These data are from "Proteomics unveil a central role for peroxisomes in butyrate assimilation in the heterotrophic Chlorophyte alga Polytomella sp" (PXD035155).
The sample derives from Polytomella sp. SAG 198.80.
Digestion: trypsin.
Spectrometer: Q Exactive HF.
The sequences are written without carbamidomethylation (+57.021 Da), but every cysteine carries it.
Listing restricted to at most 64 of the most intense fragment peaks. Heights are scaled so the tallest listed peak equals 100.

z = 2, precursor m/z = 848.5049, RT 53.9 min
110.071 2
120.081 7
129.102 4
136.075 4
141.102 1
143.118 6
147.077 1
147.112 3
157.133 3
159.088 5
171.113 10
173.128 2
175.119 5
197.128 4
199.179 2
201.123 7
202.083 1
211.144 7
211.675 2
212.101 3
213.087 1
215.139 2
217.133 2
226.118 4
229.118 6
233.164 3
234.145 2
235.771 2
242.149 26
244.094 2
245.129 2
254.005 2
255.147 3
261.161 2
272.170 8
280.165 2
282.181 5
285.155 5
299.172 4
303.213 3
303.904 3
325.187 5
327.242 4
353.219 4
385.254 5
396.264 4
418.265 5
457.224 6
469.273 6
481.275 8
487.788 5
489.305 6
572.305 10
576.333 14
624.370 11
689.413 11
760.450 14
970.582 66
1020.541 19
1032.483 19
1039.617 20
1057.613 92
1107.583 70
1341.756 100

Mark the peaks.
147.112 y1 | 234.145 y2 | 418.265 y4 | 489.305 y5 | 576.333 y6 | 689.413 y7 | 760.450 y8 | 970.582 y10 | 1057.613 y11 | 1341.756 y14 | 171.113 b2 | 242.149 b3 | 129.102 y1-H2O | 1039.617 y11-H2O | 143.118 a2 | 173.128 int(LS-CO) | 201.123 int(LS) | 211.144 int(PL) | 282.181 int(PLA) | 285.155 int(IGN)

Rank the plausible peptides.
{"AVAIGNLSPLALSAALSK": "99%"}